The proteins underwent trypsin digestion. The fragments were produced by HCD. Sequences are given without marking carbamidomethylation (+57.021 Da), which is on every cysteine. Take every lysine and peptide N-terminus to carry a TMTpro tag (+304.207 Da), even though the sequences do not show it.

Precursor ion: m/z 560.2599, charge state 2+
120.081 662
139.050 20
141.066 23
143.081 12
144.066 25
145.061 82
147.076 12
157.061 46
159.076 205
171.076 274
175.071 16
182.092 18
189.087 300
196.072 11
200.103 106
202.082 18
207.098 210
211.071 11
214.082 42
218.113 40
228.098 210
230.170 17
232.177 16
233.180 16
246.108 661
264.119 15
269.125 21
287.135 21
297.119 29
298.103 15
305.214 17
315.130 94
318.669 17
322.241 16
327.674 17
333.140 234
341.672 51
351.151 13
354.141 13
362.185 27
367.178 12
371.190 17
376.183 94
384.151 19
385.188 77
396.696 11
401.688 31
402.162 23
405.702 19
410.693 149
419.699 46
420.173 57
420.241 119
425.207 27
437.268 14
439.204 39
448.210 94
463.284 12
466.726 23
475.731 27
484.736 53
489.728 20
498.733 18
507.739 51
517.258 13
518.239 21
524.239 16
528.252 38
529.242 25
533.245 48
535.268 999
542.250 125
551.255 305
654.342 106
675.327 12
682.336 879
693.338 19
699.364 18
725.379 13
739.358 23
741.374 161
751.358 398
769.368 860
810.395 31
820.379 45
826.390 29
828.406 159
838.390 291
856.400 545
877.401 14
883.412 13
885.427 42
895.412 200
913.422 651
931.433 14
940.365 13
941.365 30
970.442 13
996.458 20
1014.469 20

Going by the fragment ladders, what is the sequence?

Since the precursor at m/z 560.2599 has charge 2+, its neutral mass is 1118.505 Da.

We read the y series from the C-terminus, starting from water plus a proton (19.018):
y2 207.098: +188.080 = possibly G + M, or S + T (order not shown)
y3 264.119: +57.021 = G
y4 351.151: +87.032 = S
Interval from the last y ion to the full peptide (MH+): 768.36 = an unread stretch

The b-ion series, read from the N-terminus, with a start of 1.007 (one proton):
b1 420.241: +419.234 = D with the terminal +304.21
b2 535.268: +115.027 = D
b3 682.336: +147.068 = F
b4 769.368: +87.032 = S
b5 856.400: +87.032 = S
b6 913.422: +57.022 = G
b7 1014.469: +101.047 = T
Difference between MH+ less water and the last b ion: 87.03 = S

The spectrum is assigned to DDFSSGTS, calculated mass 1118.505 Da.

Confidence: 99%
Annotation: y2 = 207.098, y3 = 264.119, y4 = 351.151, b1 = 420.241, b2 = 535.268, b3 = 682.336, b4 = 769.368, b5 = 856.400, b6 = 913.422, b7 = 1014.469, y2-18 = 189.087, y3-18 = 246.108, y4-18 = 333.140, y5-18 = 420.173, b2-18 = 517.258, b4-18 = 751.358, b5-18 = 838.390, b6-18 = 895.412, b7-18 = 996.458, a3 = 654.342, a4 = 741.374, a5 = 828.406, a6 = 885.427, p-18^2+ = 551.255, int GT-18 = 141.066, int SG = 145.061, int SS-28 = 147.076, int SS-18 = 157.061, int GT = 159.076, int SS = 175.071, F immonium = 120.081, cleaved tag = 305.214